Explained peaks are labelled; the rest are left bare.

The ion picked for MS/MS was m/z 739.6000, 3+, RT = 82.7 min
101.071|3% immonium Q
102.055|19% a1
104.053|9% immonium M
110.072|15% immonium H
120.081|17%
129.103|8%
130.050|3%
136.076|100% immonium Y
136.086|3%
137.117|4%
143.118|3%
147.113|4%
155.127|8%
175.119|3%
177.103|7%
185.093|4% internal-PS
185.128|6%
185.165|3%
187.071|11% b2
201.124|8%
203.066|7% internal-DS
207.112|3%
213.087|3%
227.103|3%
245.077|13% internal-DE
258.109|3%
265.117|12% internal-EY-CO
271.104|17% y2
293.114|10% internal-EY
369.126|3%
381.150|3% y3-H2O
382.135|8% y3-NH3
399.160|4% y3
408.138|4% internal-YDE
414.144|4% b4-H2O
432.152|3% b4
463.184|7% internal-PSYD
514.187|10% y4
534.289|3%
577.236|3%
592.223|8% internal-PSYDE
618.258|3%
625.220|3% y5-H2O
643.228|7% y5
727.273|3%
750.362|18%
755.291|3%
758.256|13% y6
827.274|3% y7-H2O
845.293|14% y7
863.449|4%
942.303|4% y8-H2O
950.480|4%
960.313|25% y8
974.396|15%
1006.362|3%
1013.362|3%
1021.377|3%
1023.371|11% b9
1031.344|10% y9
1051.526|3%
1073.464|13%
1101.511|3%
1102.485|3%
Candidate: EGMNPSYDEYADSDEDQHD
How sure: 0.99
Alternatives: n/a
PTMs: none | Elemental formula: C89H121N23O42S | Share of listed intensity explained: 67% | Bond coverage: 11 of 18 | From protein: FACT complex subunit SSRP1 (SSRP1, Q08945) | Organism: Homo sapiens | Order taken from the database: E1-G2, M3-N4, P5-E9, H18-D19

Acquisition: The sample comes from Homo sapiens. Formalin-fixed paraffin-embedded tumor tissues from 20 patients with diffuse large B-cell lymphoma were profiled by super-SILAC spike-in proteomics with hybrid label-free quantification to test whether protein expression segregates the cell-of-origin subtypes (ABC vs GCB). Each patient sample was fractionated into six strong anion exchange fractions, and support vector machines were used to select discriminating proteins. The sample: material: formalin-fixed paraffin-embedded tumor tissue; clinical group: diffuse large B-cell lymphoma; mixed: patient tumor and super-SILAC cell line standard; extract: tryptic peptides, strong anion exchange fractionation. How were the ions fragmented? By HCD.